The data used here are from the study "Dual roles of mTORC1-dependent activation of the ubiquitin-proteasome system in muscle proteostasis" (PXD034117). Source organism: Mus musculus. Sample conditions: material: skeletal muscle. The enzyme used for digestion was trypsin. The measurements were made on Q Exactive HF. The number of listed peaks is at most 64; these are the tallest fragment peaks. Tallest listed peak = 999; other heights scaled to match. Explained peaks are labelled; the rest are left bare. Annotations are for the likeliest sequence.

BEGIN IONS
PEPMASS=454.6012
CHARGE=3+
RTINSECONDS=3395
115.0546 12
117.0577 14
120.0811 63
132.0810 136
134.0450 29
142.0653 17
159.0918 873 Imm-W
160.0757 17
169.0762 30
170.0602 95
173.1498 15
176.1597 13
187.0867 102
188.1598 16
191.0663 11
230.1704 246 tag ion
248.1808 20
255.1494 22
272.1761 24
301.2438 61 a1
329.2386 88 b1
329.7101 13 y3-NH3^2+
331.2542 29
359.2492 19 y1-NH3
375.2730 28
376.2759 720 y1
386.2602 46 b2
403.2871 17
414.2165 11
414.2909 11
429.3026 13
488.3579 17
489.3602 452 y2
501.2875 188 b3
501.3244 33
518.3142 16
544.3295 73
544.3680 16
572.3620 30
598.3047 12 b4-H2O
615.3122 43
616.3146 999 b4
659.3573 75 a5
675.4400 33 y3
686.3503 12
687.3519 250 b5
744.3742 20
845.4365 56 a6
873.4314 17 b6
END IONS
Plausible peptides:
#1 (+229.16)-VGDDAWIK(+229.16), very strong
Modified residues: a TMT 6/10/11-plex tag on the N-terminus and a TMT 6/10/11-plex tag on K8
Chemical formula: C57[13C]8H102N12[15N]2O17
Explained intensity: 80%
Backbone bonds with an ion: 7 of 7
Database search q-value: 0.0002
Protein match: Titin (Ttn, A2ASS6)
Observed mass: 1360.782 Da
Order not fixed by the main ion series: none